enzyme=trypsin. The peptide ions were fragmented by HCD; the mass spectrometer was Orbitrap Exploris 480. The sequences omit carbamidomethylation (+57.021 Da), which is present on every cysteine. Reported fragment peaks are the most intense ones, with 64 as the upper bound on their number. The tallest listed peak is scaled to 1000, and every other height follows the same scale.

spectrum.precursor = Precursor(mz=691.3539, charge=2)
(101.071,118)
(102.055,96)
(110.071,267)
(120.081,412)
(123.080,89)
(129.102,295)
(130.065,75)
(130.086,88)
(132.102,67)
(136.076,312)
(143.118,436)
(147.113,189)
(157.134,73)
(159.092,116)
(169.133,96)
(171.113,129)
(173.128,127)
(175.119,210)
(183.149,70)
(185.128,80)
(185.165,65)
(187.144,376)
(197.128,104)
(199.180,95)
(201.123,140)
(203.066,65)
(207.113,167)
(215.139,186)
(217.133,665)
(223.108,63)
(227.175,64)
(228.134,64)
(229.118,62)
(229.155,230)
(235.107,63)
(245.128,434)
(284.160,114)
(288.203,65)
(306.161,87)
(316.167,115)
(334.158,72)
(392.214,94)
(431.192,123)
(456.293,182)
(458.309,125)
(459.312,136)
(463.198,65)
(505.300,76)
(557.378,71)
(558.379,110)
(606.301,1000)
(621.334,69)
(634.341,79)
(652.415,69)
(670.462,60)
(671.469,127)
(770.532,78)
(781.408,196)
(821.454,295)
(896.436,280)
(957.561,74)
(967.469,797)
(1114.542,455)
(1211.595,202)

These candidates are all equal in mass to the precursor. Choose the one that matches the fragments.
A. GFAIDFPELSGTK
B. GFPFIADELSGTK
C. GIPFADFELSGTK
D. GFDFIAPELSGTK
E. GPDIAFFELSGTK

Option C.

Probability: 99%
Peak annotations:
| m/z | ion |
|---|---|
| 102.055 | Imm-E |
| 120.081 | Imm-F |
| 129.102 | y1-H2O |
| 130.086 | y1-NH3 |
| 143.118 | a2 |
| 147.113 | y1 |
| 171.113 | b2 |
| 316.167 | internal-PFA |
| 392.214 | y4 |
| 431.192 | internal-PFAD |
| 505.300 | y5 |
| 606.301 | y11 2+ |
| 634.341 | y6 |
| 781.408 | y7 |
| 896.436 | y8 |
| 967.469 | y9 |
| 1114.542 | y10 |
| 1211.595 | y11 |